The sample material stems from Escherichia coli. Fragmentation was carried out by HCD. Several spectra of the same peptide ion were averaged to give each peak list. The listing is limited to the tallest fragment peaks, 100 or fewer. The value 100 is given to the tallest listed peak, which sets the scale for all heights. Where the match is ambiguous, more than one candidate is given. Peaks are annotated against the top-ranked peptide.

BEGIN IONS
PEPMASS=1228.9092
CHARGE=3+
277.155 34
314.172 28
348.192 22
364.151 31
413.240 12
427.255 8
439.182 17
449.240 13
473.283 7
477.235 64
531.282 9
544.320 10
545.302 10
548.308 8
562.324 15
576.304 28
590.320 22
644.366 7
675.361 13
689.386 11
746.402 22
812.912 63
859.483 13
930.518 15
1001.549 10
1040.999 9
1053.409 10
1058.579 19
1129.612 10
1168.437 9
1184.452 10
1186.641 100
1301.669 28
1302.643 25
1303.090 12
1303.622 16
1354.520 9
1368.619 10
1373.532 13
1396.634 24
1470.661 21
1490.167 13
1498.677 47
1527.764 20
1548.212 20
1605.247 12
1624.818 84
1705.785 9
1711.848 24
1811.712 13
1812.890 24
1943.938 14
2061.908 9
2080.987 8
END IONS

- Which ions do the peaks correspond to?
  {"b2": 277.155, "int(AEL)": 314.172, "b3": 348.192, "int(YAE)": 364.151, "int(AELV)": 413.240, "int(PPEN[+0.9840])": 439.182, "a4": 449.240, "y4": 473.283, "b4": 477.235, "y5": 544.320, "a5": 562.324, "b5": 590.320, "y6": 675.361, "b6": 689.386, "b7": 746.402, "y17++": 812.912, "y8": 859.483, "y9": 930.518, "y10": 1001.549, "y21++": 1040.999, "y11": 1058.579, "y12": 1129.612, "y13": 1186.641, "y14": 1301.669, "y28++": 1396.634, "y30-NH3++": 1490.167, "y30++": 1498.677, "y16": 1527.764, "y31++": 1548.212, "y17": 1624.818, "y18": 1711.848, "y19": 1812.890, "y20": 1943.938, "y21": 2080.987}

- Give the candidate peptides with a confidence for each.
  IYAELVGFGMSSDAYHMTSPPEN[+0.9840]GAGAALAMANALR [99%]

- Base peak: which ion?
  The ion at m/z 1186.641 is y13, corresponding to the last 13 residues (GAGAALAMANALR), charge 1+.